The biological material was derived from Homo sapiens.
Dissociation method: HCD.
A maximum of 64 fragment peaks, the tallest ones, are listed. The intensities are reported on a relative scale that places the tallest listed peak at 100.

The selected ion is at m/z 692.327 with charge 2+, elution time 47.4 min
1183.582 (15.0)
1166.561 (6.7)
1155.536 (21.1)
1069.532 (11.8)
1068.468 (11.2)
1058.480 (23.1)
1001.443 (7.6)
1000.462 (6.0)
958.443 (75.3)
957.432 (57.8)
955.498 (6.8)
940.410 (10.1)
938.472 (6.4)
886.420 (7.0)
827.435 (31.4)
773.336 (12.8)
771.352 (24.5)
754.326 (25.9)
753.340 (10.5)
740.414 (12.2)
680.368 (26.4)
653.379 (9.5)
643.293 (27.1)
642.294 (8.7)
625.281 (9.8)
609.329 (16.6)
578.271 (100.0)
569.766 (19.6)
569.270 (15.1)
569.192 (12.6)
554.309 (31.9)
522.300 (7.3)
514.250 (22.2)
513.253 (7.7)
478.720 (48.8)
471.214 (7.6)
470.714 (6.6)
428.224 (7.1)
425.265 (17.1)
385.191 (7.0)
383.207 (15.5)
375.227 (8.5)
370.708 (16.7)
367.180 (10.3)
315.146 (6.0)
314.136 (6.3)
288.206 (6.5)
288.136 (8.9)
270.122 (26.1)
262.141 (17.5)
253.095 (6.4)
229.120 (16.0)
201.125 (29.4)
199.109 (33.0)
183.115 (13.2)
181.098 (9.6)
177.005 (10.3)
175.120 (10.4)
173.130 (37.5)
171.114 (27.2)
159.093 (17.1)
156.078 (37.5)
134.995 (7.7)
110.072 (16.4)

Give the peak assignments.
  110.072 imm(H)
  156.078 y1
  159.093 imm(W)
  171.114 internal-PT-CO
  181.098 internal-PT-H2O
  199.109 internal-PT
  201.125 a2
  229.120 b2
  253.095 y2-NH3
  270.122 y2
  288.136 internal-TW
  314.136 internal-DPT
  315.146 internal-WQ
  367.180 internal-PTW-H2O
  383.207 y3
  385.191 internal-PTW
  513.253 internal-PTWQ
  514.250 y4
  569.270 y9-H2O^2
  578.271 y9^2
  625.281 y5-H2O
  642.294 internal-PTWQE
  643.293 y5
  753.340 y6-H2O
  754.326 y6-NH3
  771.352 y6
  773.336 internal-PTWQEM
  940.410 y7-NH3
  957.432 y7
  1001.443 b8
  1058.480 y8
  1155.536 y9

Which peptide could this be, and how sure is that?
LDPTWQEMLNH
Confidence: high
Alternative assignments: n/a

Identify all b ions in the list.
b2 and b8.

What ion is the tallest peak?
Ion y9^2 is the peak at m/z 578.271: the last 9 residues (PTWQEMLNH), charge 2+.